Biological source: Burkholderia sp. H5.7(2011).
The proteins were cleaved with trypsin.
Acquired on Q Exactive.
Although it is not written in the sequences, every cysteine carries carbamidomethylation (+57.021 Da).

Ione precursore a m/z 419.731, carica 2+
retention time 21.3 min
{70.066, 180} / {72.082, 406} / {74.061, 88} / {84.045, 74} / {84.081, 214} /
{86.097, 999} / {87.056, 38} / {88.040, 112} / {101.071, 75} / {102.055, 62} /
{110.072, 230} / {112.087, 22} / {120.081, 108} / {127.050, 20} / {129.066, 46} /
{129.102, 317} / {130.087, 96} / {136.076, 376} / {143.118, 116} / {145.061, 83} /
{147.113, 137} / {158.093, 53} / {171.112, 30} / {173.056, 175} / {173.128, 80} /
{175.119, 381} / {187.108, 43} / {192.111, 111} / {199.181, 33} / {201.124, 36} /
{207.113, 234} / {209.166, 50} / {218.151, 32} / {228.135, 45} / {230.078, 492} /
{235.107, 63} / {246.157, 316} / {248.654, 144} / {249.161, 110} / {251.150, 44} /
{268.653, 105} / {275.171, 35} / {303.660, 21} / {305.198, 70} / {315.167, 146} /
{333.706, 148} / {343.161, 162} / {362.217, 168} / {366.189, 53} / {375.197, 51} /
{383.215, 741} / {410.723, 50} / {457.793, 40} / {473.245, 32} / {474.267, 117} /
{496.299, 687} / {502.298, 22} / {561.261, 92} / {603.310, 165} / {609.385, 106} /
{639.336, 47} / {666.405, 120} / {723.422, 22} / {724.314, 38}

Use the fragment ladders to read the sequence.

Since the precursor at m/z 419.731 has charge 2+, its neutral mass is 837.447 Da.

Reading the y ions from the C-terminus, with water plus a proton (19.018) as the start:
y1 175.119: +156.101 = R
y2 246.157: +71.038 = A
y3 383.215: +137.058 = H
y4 496.299: +113.084 = L/I
y5 609.385: +113.086 = L/I
y6 666.405: +57.020 = G
y7 723.422: +57.017 = G
Going from the last y ion to the whole peptide (MH+): 115.03 = D

In the b series, reading runs from the N-terminus and begins at a proton (1.007):
b2 173.056: +172.049 = a gap that may be D + G (this step gives no order)
b3 230.078: +57.022 = G
b4 343.161: +113.083 = L/I

Assigned peptide DGGLIHAR, theoretical mass 837.446 Da. The masses do not tell L from I, so that choice is not read from the ladders.

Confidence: secure
Identified fragments:
y1 +R	175.119
y2 +A	246.157
y3 +H	383.215
y4 +I	496.299
y4²⁺	248.654
y5 +L	609.385
y5²⁺	305.198
y6 +G	666.405
y6²⁺	333.706
y7 +G	723.422
y7²⁺	362.217
b2 +DG	173.056
b3 +G	230.078
b4 +L	343.161
y1-NH3	158.093
y3-NH3	366.189
a1	88.040
a2	145.061
a4	315.167
precursor-H2O²⁺	410.723
internal-GL-CO	143.118
internal-GL	171.112
internal-GGL	228.135
internal-IH	251.150
L/I immonium	86.097
H immonium	110.072
R-NH3 immonium	112.087